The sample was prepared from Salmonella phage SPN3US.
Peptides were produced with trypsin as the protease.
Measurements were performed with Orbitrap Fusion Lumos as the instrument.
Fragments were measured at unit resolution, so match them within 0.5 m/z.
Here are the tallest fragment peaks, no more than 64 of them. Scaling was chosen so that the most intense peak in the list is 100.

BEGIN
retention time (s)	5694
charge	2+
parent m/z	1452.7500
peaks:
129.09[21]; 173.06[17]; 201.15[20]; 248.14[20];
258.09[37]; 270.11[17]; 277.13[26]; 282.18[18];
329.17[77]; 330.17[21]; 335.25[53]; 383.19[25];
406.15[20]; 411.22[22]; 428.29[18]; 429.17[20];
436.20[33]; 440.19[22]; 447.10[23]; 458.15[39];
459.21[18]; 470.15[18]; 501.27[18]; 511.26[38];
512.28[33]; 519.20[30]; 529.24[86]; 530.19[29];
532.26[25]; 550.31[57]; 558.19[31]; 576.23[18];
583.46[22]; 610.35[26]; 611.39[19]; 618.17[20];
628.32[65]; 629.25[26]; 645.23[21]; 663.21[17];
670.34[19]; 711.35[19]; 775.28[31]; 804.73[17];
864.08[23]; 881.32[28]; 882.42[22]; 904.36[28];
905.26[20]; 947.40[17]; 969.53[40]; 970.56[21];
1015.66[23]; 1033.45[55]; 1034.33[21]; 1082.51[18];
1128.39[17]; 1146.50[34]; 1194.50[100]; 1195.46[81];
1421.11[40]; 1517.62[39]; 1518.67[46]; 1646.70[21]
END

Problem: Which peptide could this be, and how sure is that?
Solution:
1. SLQEAVM[Oxidation]EEIIKPILPSEW[Dioxidation]LNTSTK - probable, 90%

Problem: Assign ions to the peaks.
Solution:
- 129.09: y1-H2O
- 173.06: a2
- 201.15: b2
- 248.14: y2
- 329.17: b3
- 335.25: y3
- 436.20: y4
- 440.19: b4-H2O
- 458.15: b4
- 501.27: a5
- 511.26: b5-H2O
- 529.24: b5
- 530.19: b5 iso1
- 532.26: y5-H2O
- 550.31: y5
- 610.35: b6-H2O
- 628.32: b6
- 629.25: b6 iso1
- 645.23: y6-H2O
- 663.21: y6
- 711.35: y12^2
- 775.28: b7
- 881.32: y7
- 904.36: b8
- 905.26: b8 iso1
- 1033.45: b9
- 1034.33: b9 iso1
- 1128.39: b10-H2O
- 1146.50: b10
- 1194.50: y10
- 1195.46: y10 iso1
- 1517.62: y13
- 1518.67: y13 iso1

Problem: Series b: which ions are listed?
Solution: b2, b3, b4, b5, b6, b7, b8, b9 and b10.

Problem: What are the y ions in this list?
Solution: y2, y3, y4, y5, y6, y7, y10, y12 and y13.

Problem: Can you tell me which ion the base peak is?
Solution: The ion y10 accounts for m/z 1194.50: the last 10 residues (PSEWLNTSTK), charge 1+.